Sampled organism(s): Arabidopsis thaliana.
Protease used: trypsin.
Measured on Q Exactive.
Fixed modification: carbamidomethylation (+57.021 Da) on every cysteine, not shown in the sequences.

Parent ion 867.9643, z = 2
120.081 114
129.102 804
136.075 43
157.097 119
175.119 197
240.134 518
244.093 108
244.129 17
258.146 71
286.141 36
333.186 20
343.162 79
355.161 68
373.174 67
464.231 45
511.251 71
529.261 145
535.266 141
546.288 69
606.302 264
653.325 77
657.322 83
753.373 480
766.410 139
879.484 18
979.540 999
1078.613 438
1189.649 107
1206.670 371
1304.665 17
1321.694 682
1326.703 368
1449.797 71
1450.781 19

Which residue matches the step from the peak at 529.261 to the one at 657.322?
The spacing of 128.061 matches glutamine (Q), whose residue mass is 128.059.

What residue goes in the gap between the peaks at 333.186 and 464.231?
Gap 131.045: methionine (M), residue mass 131.040.

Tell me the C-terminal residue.
Arginine [R].

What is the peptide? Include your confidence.
GVEKDQVLLFAAMASR, secure, 99%

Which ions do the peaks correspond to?
120.081: imm. F | 129.102: a2 | 157.097: b2 | 175.119: y1 | 244.093: internal DQ | 244.129: internal KD | 258.146: a3 | 286.141: b3 | 333.186: y3 | 343.162: internal DQV | 355.161: internal EKD-H2O | 373.174: internal EKD | 464.231: y4 | 511.251: b5-H2O | 529.261: b5 | 535.266: y5 | 606.302: y6 | 657.322: b6 | 753.373: y7 | 979.540: y9 | 1078.613: y10 | 1189.649: y11-NH3 | 1206.670: y11 | 1304.665: y12-NH3 | 1321.694: y12 | 1449.797: y13